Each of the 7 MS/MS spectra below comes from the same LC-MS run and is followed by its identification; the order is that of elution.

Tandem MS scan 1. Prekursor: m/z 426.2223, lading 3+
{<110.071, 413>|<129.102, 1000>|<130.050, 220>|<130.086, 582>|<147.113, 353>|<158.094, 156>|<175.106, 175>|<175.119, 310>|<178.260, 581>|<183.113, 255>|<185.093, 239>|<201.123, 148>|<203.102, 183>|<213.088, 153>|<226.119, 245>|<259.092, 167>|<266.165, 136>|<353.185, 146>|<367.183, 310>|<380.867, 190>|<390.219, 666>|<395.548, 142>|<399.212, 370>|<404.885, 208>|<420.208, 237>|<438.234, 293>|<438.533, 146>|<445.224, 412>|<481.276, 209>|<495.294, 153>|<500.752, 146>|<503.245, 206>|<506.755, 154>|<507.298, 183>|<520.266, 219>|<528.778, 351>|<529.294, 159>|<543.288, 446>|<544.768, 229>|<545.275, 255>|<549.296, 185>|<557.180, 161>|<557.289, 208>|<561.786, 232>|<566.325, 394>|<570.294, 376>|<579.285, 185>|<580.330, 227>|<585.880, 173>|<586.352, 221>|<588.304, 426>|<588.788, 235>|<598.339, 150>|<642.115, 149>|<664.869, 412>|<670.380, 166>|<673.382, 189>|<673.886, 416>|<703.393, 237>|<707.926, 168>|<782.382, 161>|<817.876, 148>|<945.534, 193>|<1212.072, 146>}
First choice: TTEELHKYQK (0.99)
PTMs: none | Precursor error: -0.7 ppm | Bonds covered: 7 of 9 | Measured neutral mass: 1275.645 Da | Residues the ladder does not order: E4-L5, Y8-Q9
Peak assignments:
- immonium H, 110.071
- y1-H2O, 129.102
- y1-NH3, 130.086
- y1, 147.113
- a2, 175.106
- b2-H2O, 185.093
- b2, 203.102
- b7++, 420.208
- y3, 438.234
- y8-H2O++, 528.778
- y4-NH3, 549.296
- y4, 566.325
- y9++, 588.304
- y5, 703.393
- y7, 945.534

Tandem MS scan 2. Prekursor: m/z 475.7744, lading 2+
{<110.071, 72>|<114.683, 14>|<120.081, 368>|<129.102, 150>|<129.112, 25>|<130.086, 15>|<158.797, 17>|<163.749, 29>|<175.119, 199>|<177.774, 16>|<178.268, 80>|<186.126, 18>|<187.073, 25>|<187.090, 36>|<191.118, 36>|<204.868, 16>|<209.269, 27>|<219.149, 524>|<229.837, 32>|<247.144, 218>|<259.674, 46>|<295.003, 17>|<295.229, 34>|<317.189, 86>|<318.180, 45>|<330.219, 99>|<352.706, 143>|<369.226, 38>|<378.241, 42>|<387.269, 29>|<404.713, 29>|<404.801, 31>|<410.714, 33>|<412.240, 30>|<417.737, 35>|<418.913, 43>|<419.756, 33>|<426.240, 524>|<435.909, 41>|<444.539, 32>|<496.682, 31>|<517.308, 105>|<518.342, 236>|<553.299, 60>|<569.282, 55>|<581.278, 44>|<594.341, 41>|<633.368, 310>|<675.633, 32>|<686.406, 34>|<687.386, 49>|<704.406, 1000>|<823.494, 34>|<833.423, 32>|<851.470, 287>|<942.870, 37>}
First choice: VFADSKKR (0.95)
PTMs: none | Precursor error: -0.3 ppm | Bonds covered: 5 of 7 | Measured neutral mass: 949.534 Da | Residues the ladder does not order: S5-K7
Peak assignments:
- immonium F, 120.081
- immonium R, 129.112
- y1, 175.119
- int AD, 187.073
- a2, 219.149
- b2, 247.144
- y4++, 259.674
- y5++, 317.189
- b3, 318.180
- y6++, 352.706
- y7++, 426.240
- y4, 518.342
- y5, 633.368
- y6-NH3, 687.386
- y6, 704.406
- y7, 851.470

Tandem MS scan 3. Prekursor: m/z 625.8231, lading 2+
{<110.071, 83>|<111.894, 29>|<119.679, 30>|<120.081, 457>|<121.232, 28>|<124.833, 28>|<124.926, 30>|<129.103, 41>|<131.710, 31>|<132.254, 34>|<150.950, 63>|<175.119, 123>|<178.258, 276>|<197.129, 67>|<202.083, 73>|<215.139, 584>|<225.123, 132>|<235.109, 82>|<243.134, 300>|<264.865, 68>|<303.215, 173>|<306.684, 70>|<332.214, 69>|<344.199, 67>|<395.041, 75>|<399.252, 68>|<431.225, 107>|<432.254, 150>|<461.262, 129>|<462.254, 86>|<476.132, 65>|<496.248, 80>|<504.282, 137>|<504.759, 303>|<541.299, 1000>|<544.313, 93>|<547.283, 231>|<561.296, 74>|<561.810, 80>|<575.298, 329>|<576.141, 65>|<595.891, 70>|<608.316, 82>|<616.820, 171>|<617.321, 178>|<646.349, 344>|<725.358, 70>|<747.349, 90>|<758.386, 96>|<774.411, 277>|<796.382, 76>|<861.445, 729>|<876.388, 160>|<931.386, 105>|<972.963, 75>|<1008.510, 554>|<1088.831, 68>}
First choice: ELFSQVDEKR (0.99)
PTMs: none | Precursor error: +1.1 ppm | Bonds covered: 9 of 9 | Measured neutral mass: 1249.632 Da | Residues the ladder does not order: none
Peak assignments:
- immonium F, 120.081
- y1, 175.119
- a2, 215.139
- b2-H2O, 225.123
- int FS, 235.109
- b2, 243.134
- y2, 303.215
- y7++, 431.225
- y3, 432.254
- y8-NH3++, 496.248
- y8++, 504.759
- y4, 547.283
- y9++, 561.296
- precursor-H2O++, 616.820
- precursor-H2O++ M+1, 617.321
- y5, 646.349
- y6, 774.411
- y7, 861.445
- y8, 1008.510

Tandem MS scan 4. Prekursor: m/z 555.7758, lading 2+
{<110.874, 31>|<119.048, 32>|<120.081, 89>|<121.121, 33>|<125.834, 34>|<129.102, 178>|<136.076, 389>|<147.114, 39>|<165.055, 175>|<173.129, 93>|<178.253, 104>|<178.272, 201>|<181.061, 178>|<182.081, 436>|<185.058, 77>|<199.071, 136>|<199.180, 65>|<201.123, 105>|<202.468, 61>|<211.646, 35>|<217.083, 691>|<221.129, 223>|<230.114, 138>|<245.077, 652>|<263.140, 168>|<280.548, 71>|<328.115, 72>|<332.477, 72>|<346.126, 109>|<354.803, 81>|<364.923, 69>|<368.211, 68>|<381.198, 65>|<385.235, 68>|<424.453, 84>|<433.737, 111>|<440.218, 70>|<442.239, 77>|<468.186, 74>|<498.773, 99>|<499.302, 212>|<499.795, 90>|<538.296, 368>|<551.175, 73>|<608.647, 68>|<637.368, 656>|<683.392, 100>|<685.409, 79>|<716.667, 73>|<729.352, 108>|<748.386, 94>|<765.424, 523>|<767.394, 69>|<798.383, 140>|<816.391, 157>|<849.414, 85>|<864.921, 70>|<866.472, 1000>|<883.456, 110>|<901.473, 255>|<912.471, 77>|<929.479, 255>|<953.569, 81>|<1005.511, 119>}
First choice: DETQVRSLY (0.99)
PTMs: none | Precursor error: +1.6 ppm | Bonds covered: 7 of 8 | Measured neutral mass: 1109.537 Da | Residues the ladder does not order: D1-E2
Peak assignments:
- immonium Y, 136.076
- int SL-CO, 173.129
- y1, 182.081
- int SL, 201.123
- a2, 217.083
- int TQ, 230.114
- b2, 245.077
- b3-H2O, 328.115
- b3, 346.126
- y7++, 433.737
- y4, 538.296
- y5, 637.368
- b6, 729.352
- y6, 765.424
- b7-H2O, 798.383
- b7, 816.391
- y7, 866.472
- a8, 901.473
- b8, 929.479

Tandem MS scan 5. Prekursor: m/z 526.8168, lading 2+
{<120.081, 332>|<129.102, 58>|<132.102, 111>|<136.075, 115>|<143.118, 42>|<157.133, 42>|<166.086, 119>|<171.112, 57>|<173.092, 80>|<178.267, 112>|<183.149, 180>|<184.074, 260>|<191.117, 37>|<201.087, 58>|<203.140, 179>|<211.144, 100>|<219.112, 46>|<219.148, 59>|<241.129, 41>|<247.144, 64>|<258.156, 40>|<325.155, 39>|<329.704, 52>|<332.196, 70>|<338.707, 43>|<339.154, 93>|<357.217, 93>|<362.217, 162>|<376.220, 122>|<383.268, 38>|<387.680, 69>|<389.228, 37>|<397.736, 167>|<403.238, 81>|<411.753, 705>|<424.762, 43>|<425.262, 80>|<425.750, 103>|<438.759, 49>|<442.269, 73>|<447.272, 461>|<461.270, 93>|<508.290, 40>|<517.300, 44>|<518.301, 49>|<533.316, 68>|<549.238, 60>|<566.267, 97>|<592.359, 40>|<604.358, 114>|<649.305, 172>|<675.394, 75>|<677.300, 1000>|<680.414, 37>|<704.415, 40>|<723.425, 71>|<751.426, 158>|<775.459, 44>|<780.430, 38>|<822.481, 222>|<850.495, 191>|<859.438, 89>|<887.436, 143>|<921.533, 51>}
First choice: TRFKAFVAI (0.99)
PTMs: none | Precursor error: +1.1 ppm | Bonds covered: 6 of 8 | Measured neutral mass: 1051.619 Da | Residues the ladder does not order: T1-R2, F3-K4
Peak assignments:
- immonium F, 120.081
- y1, 132.102
- y2, 203.140
- b2-NH3, 241.129
- b2, 258.156
- b6++, 376.220
- b7++, 425.750
- b8++, 461.270
- precursor-NH3++, 518.301
- b4, 533.316
- b5, 604.358
- b6, 751.426
- b7, 850.495
- b8, 921.533

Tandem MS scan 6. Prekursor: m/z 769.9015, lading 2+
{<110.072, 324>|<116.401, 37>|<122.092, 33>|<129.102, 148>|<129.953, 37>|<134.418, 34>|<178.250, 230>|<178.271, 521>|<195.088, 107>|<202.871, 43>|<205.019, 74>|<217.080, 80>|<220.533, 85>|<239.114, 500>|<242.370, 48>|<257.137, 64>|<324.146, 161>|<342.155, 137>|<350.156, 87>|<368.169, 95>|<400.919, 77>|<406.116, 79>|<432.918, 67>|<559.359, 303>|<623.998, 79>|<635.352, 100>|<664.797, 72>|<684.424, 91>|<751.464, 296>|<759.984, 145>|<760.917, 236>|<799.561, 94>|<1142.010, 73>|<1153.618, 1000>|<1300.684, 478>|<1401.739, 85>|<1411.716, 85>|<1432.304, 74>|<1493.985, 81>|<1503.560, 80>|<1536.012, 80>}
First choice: HTFPEGVPDGILTR (0.90)
PTMs: none | Precursor error: -0.3 ppm | Bonds covered: 4 of 13 | Measured neutral mass: 1537.788 Da | Residues the ladder does not order: P4-D9, G10-R14
Peak assignments:
- immonium H, 110.072
- b2, 239.114
- b3-H2O, 368.169
- y5, 559.359
- y11, 1153.618
- y12, 1300.684
- y13, 1401.739

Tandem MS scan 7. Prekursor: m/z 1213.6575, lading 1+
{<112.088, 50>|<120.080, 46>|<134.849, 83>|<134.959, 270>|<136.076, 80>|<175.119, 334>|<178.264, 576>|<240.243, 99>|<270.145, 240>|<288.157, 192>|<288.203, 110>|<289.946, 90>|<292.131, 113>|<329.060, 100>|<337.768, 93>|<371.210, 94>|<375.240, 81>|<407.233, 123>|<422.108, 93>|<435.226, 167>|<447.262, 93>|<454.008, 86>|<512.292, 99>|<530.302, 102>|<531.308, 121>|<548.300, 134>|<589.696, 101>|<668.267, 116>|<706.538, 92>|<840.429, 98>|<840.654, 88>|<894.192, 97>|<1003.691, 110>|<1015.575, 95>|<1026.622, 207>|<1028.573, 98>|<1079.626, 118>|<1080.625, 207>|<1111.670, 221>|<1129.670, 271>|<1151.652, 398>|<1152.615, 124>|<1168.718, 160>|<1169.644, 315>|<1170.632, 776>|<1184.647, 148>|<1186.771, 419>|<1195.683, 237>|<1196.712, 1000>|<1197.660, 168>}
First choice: TSVFLYQSLR (0.90)
PTMs: none | Precursor error: -0.0 ppm | Bonds covered: 6 of 9 | Measured neutral mass: 1212.650 Da | Residues the ladder does not order: T1-V3, Y6-Q7
Peak assignments:
- immonium R-NH3, 112.088
- immonium F, 120.080
- immonium Y, 136.076
- y1, 175.119
- b3, 288.157
- y2, 288.203
- y3, 375.240
- b4, 435.226
- b5-H2O, 530.302
- b5, 548.300

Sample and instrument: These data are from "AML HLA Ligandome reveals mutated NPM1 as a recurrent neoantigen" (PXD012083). Species of origin: Homo sapiens. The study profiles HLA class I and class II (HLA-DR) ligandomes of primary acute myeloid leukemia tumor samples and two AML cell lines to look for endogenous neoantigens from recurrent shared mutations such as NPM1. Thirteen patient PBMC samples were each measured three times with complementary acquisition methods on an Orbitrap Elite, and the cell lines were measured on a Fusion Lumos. Sample conditions: clinical group: acute myeloid leukemia; extract: HLA-bound peptides (immunoprecipitation). A protease was not used on the sample before the peptides were measured. Fragmentation by HCD.